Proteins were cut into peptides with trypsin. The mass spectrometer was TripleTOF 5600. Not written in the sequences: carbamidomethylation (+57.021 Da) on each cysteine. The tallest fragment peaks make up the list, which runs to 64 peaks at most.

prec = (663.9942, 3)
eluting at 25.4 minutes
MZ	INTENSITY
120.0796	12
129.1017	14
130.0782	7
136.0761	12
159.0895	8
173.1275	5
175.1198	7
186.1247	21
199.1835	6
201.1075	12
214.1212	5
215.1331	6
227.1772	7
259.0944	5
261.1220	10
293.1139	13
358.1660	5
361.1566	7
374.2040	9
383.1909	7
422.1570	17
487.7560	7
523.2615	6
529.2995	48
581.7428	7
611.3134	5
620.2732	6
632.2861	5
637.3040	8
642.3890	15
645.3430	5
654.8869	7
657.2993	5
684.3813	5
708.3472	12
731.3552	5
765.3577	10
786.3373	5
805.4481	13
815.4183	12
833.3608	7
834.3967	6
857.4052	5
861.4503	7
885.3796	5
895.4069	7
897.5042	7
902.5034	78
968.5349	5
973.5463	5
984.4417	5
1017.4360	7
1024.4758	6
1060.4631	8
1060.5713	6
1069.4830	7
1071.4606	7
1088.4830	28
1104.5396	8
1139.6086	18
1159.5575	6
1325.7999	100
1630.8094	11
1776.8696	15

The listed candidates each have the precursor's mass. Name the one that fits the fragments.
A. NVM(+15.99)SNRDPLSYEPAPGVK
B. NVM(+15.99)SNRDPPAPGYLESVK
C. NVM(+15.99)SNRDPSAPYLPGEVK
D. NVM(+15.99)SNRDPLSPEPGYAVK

The peptide is NVM(+15.99)SNRDPSAPYLPGEVK (C). Matched ions (b and y): 6 for A, 6 for B, 14 for C and 6 for D.

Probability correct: 99%
Matched peaks: 129.1017: y1-H2O, 136.0761: immonium Y, 186.1247: a2, 214.1212: b2, 361.1566: b3, 529.2995: y5, 642.3890: y6, 731.3552: b13++, 805.4481: y7, 815.4183: y15++, 833.3608: b7, 902.5034: y8, 973.5463: y9, 1017.4360: b9, 1060.5713: y10, 1071.4606: b10-NH3, 1088.4830: b10, 1139.6086: y11-H2O, 1776.8696: y16